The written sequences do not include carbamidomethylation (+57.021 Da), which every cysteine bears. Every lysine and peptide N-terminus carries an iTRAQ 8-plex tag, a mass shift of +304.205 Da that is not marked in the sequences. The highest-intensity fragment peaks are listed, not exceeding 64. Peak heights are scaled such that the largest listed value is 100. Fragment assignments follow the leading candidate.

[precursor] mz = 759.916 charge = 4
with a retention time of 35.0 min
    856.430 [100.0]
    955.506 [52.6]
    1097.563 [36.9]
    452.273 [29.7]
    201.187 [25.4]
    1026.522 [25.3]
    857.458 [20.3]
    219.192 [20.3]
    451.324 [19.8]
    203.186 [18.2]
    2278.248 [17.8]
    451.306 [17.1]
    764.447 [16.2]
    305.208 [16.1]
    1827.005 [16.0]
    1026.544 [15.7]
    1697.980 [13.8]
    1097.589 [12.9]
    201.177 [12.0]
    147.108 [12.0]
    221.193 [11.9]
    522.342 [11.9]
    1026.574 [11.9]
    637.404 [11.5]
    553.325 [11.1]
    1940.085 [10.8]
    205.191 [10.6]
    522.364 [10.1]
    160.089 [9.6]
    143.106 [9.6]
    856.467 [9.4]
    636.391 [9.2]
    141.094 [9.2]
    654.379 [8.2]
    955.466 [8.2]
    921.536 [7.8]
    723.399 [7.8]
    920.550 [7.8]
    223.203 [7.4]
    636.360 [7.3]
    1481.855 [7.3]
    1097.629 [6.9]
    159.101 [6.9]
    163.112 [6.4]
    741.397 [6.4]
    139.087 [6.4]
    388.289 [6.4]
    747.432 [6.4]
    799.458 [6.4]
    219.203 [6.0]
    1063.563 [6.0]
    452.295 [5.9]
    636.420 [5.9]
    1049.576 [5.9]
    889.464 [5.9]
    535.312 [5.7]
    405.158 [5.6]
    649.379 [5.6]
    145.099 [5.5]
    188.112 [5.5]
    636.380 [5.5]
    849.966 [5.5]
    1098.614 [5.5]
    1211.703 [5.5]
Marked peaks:
856.430	b(5)
955.506	b(6)
452.273	b(1)
451.324	y(1)
2278.248	y(16)-H2O
764.447	y(4)
1827.005	y(11)
1026.544	b(7)
1697.980	y(10)
1097.589	b(8)
553.325	b(2)
1940.085	y(12)
522.364	y(2)
636.391	y(3)
654.379	b(3)
723.399	b(4)-H2O
920.550	y(6)
636.360	b(3)-H2O
741.397	b(4)
747.432	y(4)-NH3
1049.576	y(7)
535.312	b(2)-H2O
649.379	internal TDK
First choice: FTTSDVAAIETDKEGVQNAK (prob. 99%)
Mods: only the fixed ones
Molecular formula: C111[13C]21H218N33[15N]3O44
Bonds covered: 16 of 19
Source protein: Hexokinase-1 (Hk1, P17710)
Residues: 390-409
Observed mass: 3035.635 Da

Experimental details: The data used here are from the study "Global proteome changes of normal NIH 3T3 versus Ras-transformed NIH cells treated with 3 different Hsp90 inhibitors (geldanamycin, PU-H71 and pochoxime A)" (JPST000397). The origin of the sample is Mus musculus. Recorded for this sample: material: cultured fibroblast cells; time: 24 h treatment; medium: DMEM with 10% fetal bovine serum; mixed in run: normal NIH-3T3 and Ras-transformed NIH-3T3 cells treated with vehicle (DMSO), geldanamycin, PU-H71 or pochoxime A. Digestion was done with trypsin. The instrument used was TripleTOF 5600.